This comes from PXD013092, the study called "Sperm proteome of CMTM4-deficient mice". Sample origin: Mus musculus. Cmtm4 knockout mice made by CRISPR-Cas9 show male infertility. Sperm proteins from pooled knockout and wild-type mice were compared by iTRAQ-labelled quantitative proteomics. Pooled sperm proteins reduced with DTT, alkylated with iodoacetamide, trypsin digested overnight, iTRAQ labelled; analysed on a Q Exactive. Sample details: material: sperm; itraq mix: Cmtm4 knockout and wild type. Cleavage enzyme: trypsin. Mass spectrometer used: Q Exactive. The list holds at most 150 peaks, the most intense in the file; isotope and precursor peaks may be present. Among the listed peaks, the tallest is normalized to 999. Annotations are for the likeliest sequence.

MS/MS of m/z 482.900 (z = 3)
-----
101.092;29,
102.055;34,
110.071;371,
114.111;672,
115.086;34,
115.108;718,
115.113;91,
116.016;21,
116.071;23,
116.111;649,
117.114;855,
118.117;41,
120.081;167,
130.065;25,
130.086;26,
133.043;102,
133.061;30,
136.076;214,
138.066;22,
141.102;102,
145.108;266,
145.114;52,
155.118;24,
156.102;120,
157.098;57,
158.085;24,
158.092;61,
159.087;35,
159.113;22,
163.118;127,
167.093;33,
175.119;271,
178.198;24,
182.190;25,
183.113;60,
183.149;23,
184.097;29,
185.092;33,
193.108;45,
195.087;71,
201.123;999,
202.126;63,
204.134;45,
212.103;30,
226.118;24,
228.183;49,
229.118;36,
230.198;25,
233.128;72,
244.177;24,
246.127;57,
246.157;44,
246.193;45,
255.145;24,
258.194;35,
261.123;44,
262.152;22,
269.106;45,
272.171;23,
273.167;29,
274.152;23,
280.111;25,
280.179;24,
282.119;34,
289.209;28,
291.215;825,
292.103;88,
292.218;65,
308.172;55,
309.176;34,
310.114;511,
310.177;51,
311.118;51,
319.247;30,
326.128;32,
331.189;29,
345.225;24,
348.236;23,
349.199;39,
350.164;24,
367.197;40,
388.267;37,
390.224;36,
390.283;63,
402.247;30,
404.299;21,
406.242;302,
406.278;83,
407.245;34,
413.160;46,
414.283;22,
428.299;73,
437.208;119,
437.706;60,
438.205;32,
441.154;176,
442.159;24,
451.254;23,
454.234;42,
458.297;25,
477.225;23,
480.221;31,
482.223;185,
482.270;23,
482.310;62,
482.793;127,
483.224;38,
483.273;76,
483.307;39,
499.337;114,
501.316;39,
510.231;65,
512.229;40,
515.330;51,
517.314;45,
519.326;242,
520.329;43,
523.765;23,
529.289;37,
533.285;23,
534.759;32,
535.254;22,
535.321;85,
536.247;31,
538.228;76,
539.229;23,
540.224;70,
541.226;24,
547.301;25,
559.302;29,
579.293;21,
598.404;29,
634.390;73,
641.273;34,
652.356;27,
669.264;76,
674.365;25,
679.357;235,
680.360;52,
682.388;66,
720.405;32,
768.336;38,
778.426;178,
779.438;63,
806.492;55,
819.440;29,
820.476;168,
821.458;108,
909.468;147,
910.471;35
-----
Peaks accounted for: a2 201.123, reporter 117.114, y1 291.215, reporter 115.108, reporter 114.111, reporter 116.111, internal DGH 310.114, H immonium 110.071, y2 406.242, tag ion 145.108, y3 519.326, y4 679.357, y5 778.426, internal DGHM 441.154, y6 909.468, C(cam) immonium 133.043, reporter 115.113, b5 538.228, b6 669.264, a5 510.231, y1 isotope 292.218, a2 isotope 202.126, y4 isotope 680.360, internal DGH isotope 311.118, y3 isotope 520.329, reporter isotope 118.117, y3-H2O 501.316, b7 768.336, b2 229.118, y6 isotope 910.471, y2 isotope 407.245, a6 641.273, b6-H2O^2+ 326.128, internal DGHM isotope 442.159, y7^2+ 523.765, precursor-NH3^3+ 477.225, b5 isotope 539.229
Putative IDs:
1. DIDGHMVC(+57.02)LDK(+144.10) (prob. 99%)
Molecular formula: C57[13C]3H99N16[15N]O20S2
Matched intensity: 59%
Bond coverage: 8 of 10
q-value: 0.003
Source protein: Phospholipid hydroperoxide glutathione peroxidase GPX4 (Gpx4, O70325)
Organism: Mus musculus
Precursor neutral mass: 1445.678 Da
Order taken from the database: D1-I2, D3-G4